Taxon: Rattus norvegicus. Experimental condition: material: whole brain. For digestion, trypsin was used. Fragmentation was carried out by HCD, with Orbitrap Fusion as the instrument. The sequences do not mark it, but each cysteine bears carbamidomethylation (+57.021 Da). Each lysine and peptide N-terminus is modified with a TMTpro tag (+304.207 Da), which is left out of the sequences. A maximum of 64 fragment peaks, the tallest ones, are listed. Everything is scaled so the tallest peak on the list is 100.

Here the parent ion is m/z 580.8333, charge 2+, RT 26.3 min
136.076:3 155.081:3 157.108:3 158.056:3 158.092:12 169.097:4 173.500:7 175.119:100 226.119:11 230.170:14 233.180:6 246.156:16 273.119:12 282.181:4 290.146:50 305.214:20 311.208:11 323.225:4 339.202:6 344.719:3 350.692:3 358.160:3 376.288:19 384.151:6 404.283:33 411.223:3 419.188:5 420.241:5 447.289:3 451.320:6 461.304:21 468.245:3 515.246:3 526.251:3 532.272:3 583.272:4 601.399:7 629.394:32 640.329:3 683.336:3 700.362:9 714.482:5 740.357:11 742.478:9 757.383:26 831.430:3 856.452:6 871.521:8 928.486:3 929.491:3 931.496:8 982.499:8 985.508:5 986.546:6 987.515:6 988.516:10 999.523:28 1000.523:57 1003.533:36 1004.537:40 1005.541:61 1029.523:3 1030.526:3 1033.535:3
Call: VGPAIEDR
Confidence in the match: 99%
Theoretical neutral mass: 1159.6522 Da
Precursor error: -0.1 ppm
Matched intensity: 53%
Source protein: A-kinase anchor protein 1, mitochondrial (Akap1, O88884)
Position in protein: 45-52
Observed mass: 1159.652 Da
Assignments: y1 at 175.119, y2 at 290.146, b1 at 404.283, b4 at 629.394, y7 at 757.383, b2 at 461.304, cleaved tag at 305.214, a1 at 376.288, y2-17 at 273.119, y1-17 at 158.092, y7-17 at 740.357, GPA internal at 226.119, b5 at 742.478, y6 at 700.362, b6 at 871.521, a4 at 601.399, b7 at 986.546, GPAI internal at 339.202, y3 at 419.188, a5 at 714.482, PAI internal at 282.181, PA internal at 169.097, y4 at 532.272, y6-17 at 683.336, PAIE internal at 411.223, y1-18 at 157.108, y4-17 at 515.246, GP internal at 155.081, PAIED internal at 526.251, IED internal at 358.160